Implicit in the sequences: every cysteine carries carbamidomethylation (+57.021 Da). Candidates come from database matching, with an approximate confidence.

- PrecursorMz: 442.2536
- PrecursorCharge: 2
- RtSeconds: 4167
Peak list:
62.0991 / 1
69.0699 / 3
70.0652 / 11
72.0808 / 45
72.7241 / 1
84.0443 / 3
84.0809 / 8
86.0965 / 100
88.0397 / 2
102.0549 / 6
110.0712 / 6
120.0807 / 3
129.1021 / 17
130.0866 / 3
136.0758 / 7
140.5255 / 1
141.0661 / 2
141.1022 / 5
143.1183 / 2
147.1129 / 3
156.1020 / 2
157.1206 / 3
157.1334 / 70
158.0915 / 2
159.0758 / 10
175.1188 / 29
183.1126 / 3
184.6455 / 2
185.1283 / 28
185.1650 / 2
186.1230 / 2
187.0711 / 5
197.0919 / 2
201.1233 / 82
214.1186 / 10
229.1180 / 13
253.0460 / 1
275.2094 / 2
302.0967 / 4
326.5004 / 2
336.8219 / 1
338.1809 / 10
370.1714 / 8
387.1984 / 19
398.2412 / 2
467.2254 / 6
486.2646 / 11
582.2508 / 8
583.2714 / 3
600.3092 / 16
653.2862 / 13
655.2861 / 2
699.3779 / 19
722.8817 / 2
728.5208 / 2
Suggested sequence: AIVNVPDR 98%
Modifications: none
Chemical formula: C38H66N12O12
Calculated monoisotopic mass: 882.4923 Da
Matched intensity: 60%
Peak labels:
70.0652	immonium P
72.0808	immonium V
86.0965	immonium L/I
88.0397	immonium D
157.1334	a2
158.0915	y1-NH3
175.1188	y1
185.1283	b2
186.1230	int VN-CO
214.1186	int VN
370.1714	y3-NH3
387.1984	y3
398.2412	b4
486.2646	y4
600.3092	y5
699.3779	y6

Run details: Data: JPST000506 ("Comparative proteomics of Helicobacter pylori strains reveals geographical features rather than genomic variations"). The sample: organism: Helicobacter pylori. Cleaved with trypsin.